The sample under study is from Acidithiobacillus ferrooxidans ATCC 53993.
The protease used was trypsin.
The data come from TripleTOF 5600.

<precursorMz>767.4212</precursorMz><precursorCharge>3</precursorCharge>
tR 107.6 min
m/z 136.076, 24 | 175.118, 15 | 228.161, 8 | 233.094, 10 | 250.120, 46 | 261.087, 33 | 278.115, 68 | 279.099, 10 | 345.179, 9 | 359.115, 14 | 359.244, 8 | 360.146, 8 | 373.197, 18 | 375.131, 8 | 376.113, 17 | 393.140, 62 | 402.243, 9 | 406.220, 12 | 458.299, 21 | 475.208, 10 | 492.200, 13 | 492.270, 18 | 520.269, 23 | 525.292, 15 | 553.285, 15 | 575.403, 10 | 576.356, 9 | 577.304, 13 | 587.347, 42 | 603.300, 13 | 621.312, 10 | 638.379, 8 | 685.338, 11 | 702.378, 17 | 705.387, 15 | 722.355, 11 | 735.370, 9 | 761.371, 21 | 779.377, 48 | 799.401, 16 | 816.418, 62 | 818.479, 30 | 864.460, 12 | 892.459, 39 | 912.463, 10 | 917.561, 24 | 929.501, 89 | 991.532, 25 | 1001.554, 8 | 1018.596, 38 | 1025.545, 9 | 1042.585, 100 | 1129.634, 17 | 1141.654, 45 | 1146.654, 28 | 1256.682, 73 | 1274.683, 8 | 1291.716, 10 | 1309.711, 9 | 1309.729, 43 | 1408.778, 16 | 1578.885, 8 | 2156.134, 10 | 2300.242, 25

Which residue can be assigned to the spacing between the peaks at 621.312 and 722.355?
The spacing of 101.043 matches threonine (T), whose residue mass is 101.048.

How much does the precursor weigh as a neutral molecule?
Using (m/z − 1.00728) × 3, the mass is 2299.242 Da.

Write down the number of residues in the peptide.
Length: 17 residues.

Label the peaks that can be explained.
y1 +R (175.118); y3 +K[iTRAQ4plex]E (576.356); y5 +IE (818.479); y6 +V (917.561); y7 +T (1018.596); y8 +Q (1146.654); y9 +Y (1309.729); y10 +V (1408.778); y12 +GL (1578.885); b2 +[iTRAQ4plex]-NN (373.197); b3 +F (520.269); b4 +T (621.312); b5 +T (722.355); b6 +G (779.377); b7 +L (892.459); b8 +V (991.532); y8-17 (1129.634); y9-18 (1291.716); b4-18 (603.300); b6-18 (761.371); a3 (492.270); a7 (864.460); prec (2300.242); immonium Y (136.076)

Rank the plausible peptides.
[iTRAQ4plex]-NNFTTGLVYQTVIEK[iTRAQ4plex]ER
How sure: confident

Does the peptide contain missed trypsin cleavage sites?
Total missed: 1 (after K15).

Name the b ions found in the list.
b2, b3, b4, b5, b6, b7 and b8.

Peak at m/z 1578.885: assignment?
m/z 1578.885, ion y12, the last 12 residues (GLVYQTVIEKER), charge 1+.

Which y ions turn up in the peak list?
y1, y3, y5, y6, y7, y8, y9, y10 and y12.